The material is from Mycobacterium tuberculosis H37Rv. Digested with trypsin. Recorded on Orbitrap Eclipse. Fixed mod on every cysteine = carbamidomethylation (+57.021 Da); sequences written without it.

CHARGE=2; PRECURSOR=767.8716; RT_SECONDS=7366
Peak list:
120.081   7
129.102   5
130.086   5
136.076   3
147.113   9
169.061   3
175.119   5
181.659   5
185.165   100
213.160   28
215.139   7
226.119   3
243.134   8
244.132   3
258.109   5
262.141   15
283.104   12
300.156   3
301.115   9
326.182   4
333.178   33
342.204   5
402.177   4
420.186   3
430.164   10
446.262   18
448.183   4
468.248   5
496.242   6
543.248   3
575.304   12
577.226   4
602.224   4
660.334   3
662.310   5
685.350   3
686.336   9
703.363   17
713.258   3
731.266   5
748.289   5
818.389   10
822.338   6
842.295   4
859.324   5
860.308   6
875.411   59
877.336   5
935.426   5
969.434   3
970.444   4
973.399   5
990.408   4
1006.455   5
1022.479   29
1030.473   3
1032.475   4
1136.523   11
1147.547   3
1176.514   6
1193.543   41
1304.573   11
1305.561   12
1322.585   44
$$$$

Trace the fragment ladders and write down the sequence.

Precursor m/z 767.8716 at 2+ works out to 1533.729 Da neutral mass.

y-ion ladder, read starting at the C-terminus, from H2O plus a proton (19.018):
y1 147.113: +128.095 = K
y2 262.141: +115.028 = D
y3 333.178: +71.037 = A
y4 446.262: +113.084 = L/I
y5 575.304: +129.042 = E
y6 703.363: +128.059 = Q
y7 818.389: +115.026 = D
y8 875.411: +57.022 = G
y9 1022.479: +147.068 = F
y10 1136.523: +114.044 = N
y11 1193.543: +57.020 = G
y12 1322.585: +129.042 = E
Mass difference, last y ion to MH+: 212.15 = tentatively L/I + V, order unknown

b series from the N-terminal end, starting value H+ (1.007):
b2 213.160: +212.153 = tentatively L/I + V, order unknown
b3 342.204: +129.044 = E
b ion 660.334: +318.130 = a stretch that the mass alone does not identify

What the steps support is [212.153 Da]EGNFGDQELADK; they leave the rest open. Each L may be isoleucine.

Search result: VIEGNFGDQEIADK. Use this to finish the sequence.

VI accounts for the 212.153 gap (calc. 212.152).
The peptide's calculated mass is 1533.731 Da.

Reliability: near certain
Fragment annotation:
- immonium F, 120.081
- y1-H2O, 129.102
- y1-NH3, 130.086
- y1, 147.113
- a2, 185.165
- b2, 213.160
- int. IE-CO, 215.139
- int. IE, 243.134
- y2-H2O, 244.132
- int. QE, 258.109
- y2, 262.141
- int. EGN-H2O, 283.104
- int. IEG, 300.156
- int. EGN, 301.115
- y3, 333.178
- b3, 342.204
- y4, 446.262
- int. EGNF, 448.183
- b5-NH3, 496.242
- y5, 575.304
- b6, 660.334
- y6-H2O, 685.350
- y6-NH3, 686.336
- y6, 703.363
- y7, 818.389
- y8, 875.411
- y9, 1022.479
- y10, 1136.523
- y11-NH3, 1176.514
- y11, 1193.543
- y12-H2O, 1304.573
- y12-NH3, 1305.561
- y12, 1322.585